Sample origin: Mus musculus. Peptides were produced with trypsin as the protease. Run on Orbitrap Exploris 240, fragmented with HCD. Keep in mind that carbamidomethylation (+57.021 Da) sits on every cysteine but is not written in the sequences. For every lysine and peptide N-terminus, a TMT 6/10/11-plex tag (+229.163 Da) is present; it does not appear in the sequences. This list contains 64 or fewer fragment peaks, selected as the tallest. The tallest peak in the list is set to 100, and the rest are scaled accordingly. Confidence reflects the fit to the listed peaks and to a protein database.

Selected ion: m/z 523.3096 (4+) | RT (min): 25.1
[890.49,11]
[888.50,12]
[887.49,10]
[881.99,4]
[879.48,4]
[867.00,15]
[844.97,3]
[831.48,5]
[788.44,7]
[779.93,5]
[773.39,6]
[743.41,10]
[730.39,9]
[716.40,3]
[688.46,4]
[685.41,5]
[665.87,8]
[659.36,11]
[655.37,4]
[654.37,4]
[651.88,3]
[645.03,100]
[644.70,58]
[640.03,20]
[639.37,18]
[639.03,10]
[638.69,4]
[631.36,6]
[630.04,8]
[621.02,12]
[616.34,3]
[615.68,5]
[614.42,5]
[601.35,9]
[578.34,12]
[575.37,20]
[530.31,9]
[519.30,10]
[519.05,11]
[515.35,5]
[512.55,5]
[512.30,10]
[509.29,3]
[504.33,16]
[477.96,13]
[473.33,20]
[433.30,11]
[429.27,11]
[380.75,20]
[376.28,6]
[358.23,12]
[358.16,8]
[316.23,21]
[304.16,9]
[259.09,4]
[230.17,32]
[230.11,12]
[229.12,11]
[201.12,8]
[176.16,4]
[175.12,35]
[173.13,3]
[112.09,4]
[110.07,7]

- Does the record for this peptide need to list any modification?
  No modification to report.

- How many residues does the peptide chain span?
  Number of residues: 12.

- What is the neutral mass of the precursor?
  It is 2089.209 Da, since (m/z − 1.00728) × 4 gives that value.

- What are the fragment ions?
  y1 +R 175.12 | y3 2+ +VK 316.23 | y4 2+ +E 380.75 | y8 3+ 477.96 | y10 2+ +TE 831.48 | y11 2+ +A 867.00 | y11 3+ 578.34 | b1 +Q 358.23 | b2 +A 429.27 | b3 +T 530.31 | b4 +E 659.36 | b5 +N 773.39 | b7 2+ +AK 601.35 | b8 2+ +E 665.87 | b9 2+ +E 730.39 | b10 2+ +V 779.93 | b11 3+ +K 639.37 | y2-NH3 515.35 | y3-NH3 614.42 | b3-H2O 512.30 | a4 631.36 | parent-NH3 4+ 519.05 | internal-EEV 358.16 | immonium R-NH3 112.09 | cleaved tag 230.17 | parent-NH3 4+ 13C 519.30

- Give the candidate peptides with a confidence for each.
  QATENAKEEVKR (confidence 99%)

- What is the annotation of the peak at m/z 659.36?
  Ion: b4. m/z: 659.36. Corresponds to the first 4 residues (QATE), charge 1+.

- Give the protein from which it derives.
  Elongation factor 1-gamma (Eef1g, Q9D8N0), residues 126 to 137.

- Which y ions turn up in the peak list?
  y1, y3, y4, y8, y10 and y11.

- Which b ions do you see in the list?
  b1, b2, b3, b4, b5, b7, b8, b9, b10 and b11.